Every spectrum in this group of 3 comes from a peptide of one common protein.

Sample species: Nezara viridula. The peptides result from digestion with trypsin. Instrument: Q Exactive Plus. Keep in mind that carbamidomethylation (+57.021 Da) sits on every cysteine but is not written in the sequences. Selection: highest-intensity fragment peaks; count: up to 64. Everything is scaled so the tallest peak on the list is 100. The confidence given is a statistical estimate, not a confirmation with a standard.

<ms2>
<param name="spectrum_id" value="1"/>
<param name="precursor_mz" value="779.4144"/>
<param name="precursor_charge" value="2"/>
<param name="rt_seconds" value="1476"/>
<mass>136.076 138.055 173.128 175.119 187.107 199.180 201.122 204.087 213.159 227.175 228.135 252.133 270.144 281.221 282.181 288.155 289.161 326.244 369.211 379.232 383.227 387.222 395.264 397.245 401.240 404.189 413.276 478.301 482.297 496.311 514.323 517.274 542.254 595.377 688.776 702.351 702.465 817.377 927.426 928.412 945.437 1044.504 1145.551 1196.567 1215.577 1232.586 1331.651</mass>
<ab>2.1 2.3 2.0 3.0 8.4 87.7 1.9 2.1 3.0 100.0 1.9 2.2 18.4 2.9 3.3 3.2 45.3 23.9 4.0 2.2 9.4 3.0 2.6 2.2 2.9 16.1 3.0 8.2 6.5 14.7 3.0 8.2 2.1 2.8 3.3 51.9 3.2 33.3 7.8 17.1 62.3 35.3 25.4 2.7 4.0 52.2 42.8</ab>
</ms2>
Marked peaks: 175.119 y1 +R, 289.161 y2 +N, 404.189 y3 +D, 517.274 y4 +I, 702.351 y6 +GQ, 817.377 y7 +D, 945.437 y8 +Q, 1044.504 y9 +V, 1145.551 y10 +T, 1232.586 y11 +S, 1331.651 y12 +V, 227.175 b2 +II, 326.244 b3 +V, 413.276 b4 +S, 514.323 b5 +T, 927.426 y8-H2O, 928.412 y8-NH3, 395.264 b4-H2O, 496.311 b5-H2O, 595.377 b6-H2O, 199.180 a2, 173.128 internal TV-CO, 187.107 internal VS, 201.122 internal TV, 213.159 internal IV, 228.135 internal VQ, 270.144 internal VST-H2O, 288.155 internal VST, 387.222 internal VSTV, 401.240 internal IVST
Peptide call: IIVSTVQDGQIDNR 0.99

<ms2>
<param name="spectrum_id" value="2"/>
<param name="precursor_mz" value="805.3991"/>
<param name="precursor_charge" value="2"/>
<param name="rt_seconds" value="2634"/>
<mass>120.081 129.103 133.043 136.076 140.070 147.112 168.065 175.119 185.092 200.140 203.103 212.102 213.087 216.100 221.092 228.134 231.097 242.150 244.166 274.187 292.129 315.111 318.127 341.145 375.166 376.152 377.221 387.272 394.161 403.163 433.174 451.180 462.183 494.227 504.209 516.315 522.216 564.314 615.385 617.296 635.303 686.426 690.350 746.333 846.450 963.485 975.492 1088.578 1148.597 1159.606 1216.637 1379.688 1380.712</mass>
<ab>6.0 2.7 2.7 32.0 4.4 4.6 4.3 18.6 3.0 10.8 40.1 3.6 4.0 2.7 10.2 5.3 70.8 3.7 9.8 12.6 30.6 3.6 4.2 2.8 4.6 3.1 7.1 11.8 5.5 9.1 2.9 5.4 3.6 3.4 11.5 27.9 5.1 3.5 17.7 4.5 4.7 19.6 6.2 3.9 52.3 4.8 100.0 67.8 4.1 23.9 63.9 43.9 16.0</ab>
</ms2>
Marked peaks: 175.119 y1 +R, 274.187 y2 +V, 387.272 y3 +I, 516.315 y4 +E, 615.385 y5 +V, 686.426 y6 +A, 846.450 y7 +C, 975.492 y8 +E, 1088.578 y9 +L, 1159.606 y10 +A, 1216.637 y11 +G, 1379.688 y12 +Y, 690.350 y12++, 231.097 b2 +TE, 394.161 b3 +Y, 451.180 b4 +G, 522.216 b5 +A, 635.303 b6 +L, 213.087 b2-H2O, 376.152 b3-H2O, 433.174 b4-H2O, 504.209 b5-H2O, 617.296 b6-H2O, 746.333 b7-H2O, 203.103 a2, 494.227 a5, 221.092 internal YG, 242.150 internal GAL, 292.129 internal YGA, 403.163 internal LEC, 133.043 Imm-C(cam), 136.076 Imm-Y
Peptide call: TEYGALECAVEIVR 0.99

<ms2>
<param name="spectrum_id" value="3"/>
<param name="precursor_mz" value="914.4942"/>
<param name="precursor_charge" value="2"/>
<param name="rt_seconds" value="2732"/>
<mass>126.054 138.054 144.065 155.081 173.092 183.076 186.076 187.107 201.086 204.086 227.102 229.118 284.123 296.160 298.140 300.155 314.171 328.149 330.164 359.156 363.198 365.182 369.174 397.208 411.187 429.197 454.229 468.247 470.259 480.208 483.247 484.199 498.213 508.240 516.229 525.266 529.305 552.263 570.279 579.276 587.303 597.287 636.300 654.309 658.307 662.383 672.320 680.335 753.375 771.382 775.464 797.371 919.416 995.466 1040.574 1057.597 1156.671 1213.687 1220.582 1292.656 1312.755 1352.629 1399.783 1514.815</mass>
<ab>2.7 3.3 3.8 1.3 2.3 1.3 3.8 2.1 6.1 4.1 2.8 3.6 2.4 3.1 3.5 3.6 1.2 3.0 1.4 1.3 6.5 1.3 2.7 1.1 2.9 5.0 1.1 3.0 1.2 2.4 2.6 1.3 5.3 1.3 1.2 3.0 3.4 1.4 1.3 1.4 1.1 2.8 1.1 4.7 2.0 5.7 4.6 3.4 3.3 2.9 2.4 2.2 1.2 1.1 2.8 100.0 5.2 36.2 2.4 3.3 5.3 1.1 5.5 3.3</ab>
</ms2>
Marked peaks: 363.198 y3 +STR, 662.383 y6 +SLV, 775.464 y7 +I, 1057.597 y10 +PNA, 529.305 y10++, 1156.671 y11 +V, 1213.687 y12 +G, 1312.755 y13 +V, 1399.783 y14 +S, 1514.815 y15 +D, 201.086 b2 +EA, 314.171 b3 +L, 429.197 b4 +D, 516.229 b5 +S, 672.320 b7 +VG, 771.382 b8 +V, 1040.574 y10-NH3, 183.076 b2-H2O, 296.160 b3-H2O, 411.187 b4-H2O, 498.213 b5-H2O, 597.287 b6-H2O, 654.309 b7-H2O, 753.375 b8-H2O, 173.092 a2, 187.107 internal SV, 229.118 internal LD, 300.155 internal ALD, 359.156 internal DSVG
Peptide call: EALDSVGVPNAISLVSTR 0.99

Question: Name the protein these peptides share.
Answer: Delta-1-pyrroline-5-carboxylate synthase (NEZAVI_LOCUS8118, A0A9P0HA80).

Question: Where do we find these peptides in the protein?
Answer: IIVSTVQDGQIDNR (55-68), EALDSVGVPNAISLVSTR (542-559), TEYGALECAVEIVR (686-699).

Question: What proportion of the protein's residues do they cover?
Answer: Of 732 residues, they cover 46 (6%).